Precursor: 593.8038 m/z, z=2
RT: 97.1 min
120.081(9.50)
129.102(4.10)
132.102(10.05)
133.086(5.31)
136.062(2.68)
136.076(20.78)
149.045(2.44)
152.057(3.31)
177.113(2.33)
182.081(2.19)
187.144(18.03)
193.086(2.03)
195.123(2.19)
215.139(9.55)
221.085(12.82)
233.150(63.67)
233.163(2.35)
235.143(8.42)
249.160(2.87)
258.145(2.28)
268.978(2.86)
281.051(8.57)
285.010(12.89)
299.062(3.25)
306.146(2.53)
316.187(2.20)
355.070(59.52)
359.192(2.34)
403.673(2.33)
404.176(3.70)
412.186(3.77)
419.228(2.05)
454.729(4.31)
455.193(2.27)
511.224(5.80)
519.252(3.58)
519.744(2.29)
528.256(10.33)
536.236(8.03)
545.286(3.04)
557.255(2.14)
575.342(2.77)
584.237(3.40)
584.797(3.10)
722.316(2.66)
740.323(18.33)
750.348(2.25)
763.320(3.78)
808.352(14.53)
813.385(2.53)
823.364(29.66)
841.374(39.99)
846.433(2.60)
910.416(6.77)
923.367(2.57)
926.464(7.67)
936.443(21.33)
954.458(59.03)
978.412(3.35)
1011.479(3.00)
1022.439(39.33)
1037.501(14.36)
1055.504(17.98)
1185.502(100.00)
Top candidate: KEYDGFTITI (confidence 99%)
Modified residues: none | Calculated monoisotopic mass: 1185.5918 Da | Precursor error: +1.1 ppm | Matched intensity: 50% | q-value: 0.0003 | Protein match: Tetratricopeptide repeat protein 13 (TTC13, Q8NBP0) | Position in protein: 685-694 | Organism: Homo sapiens | Observed mass: 1185.593 Da | Stretches of unproven order: K1-E2, Y3-D4, G5-F6
Interpreted peaks:
132.10 y1
233.15 y2
258.15 b2
536.24 b4
740.32 b6
841.37 b7
954.46 b8
1055.50 b9
528.26 b9^2+
215.14 y2-18
722.32 b6-18
823.36 b7-18
412.19 b7-18^2+
936.44 b8-18
1037.50 b9-18
519.25 b9-18^2+
519.74 b9-17^2+
926.46 a8
584.80 precursor-18^2+
306.15 int GFT
316.19 int TIT
419.23 int GFTI
120.08 F immonium
136.08 Y immonium

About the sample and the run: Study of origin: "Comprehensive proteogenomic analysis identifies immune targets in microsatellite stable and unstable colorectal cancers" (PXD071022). This one is from Homo sapiens. Conditions of this sample: material: primary tumor tissue (large intestine); clinical group: mucinous adenocarcinoma; extract: HLA class I peptides (W6/32 immunoprecipitation). Peptides analyzed as is, no protease digest. Spectra from Orbitrap Ascend.